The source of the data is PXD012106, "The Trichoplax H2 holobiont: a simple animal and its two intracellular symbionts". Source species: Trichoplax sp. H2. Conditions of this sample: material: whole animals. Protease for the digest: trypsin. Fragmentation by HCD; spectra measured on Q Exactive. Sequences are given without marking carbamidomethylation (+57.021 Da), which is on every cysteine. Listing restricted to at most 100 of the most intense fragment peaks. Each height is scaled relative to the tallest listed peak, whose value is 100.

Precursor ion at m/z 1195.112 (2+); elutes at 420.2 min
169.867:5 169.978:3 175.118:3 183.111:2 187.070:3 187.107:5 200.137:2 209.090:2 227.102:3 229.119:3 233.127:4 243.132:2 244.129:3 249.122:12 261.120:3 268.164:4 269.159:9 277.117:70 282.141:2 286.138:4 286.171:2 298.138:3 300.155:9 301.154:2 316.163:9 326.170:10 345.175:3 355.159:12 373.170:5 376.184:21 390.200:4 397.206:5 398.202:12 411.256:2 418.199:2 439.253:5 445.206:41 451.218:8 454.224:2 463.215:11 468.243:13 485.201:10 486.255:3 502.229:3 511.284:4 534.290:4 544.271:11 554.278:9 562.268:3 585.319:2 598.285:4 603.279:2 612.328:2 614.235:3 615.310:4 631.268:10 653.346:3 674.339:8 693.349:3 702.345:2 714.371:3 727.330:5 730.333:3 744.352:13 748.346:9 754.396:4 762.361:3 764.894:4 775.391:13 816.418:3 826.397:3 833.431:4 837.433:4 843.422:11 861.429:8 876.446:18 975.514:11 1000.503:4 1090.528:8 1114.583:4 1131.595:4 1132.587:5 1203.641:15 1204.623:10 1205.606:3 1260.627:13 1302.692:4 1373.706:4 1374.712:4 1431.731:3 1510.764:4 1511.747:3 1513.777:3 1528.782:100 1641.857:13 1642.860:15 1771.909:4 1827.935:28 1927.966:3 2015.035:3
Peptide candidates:
- FEVSVGELPEVIDVTTYIELH [99%]
Calculated monoisotopic mass: 2388.2101 Da | Matched intensity: 67% | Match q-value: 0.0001 | Protein: RNA helicase (TRIADDRAFT_63649, B3RP53) | Residues: 405-425 | Precursor neutral mass: 2388.209 Da | Order not shown by the fragments: F1-E2, G6-E7, V11-I12, L20-H21
Marked peaks: 1528.782 -> y13+; 277.117 -> b2+; 445.206 -> b4-H2O+; 1827.935 -> y16+; 376.184 -> b3+; 876.446 -> y7+; 1642.860 -> y14+ iso1; 1641.857 -> y14+; 775.391 -> y6+; 398.202 -> y3+; 249.122 -> a2+; 843.422 -> b8-H2O+; 463.215 -> b4+; 975.514 -> y8+; 544.271 -> b5-H2O+; 326.170 -> int. PEV; 269.159 -> y2+; 300.155 -> int. GEL; 554.278 -> int. PEVID; 748.346 -> b7+; 861.429 -> b8+; 674.339 -> y5+; 1090.528 -> y9+; 373.170 -> int. SVGE; 397.206 -> int. GELP; 439.253 -> int. LPEV; 187.107 -> int. VS; 286.138 -> int. VGE; 764.894 -> y13++; 1302.692 -> y11+; 1510.764 -> y13-H2O+; 511.284 -> y4+; 833.431 -> a8+; 730.333 -> b7-H2O+; 227.102 -> int. PE; 1431.731 -> y12+; 653.346 -> int. PEVIDV; 187.070 -> int. GE; 1513.777 -> b14+; 244.129 -> int. SVG; 229.119 -> int. EV; 209.090 -> int. PE-H2O; 243.132 -> int. EL; 282.141 -> int. GEL-H2O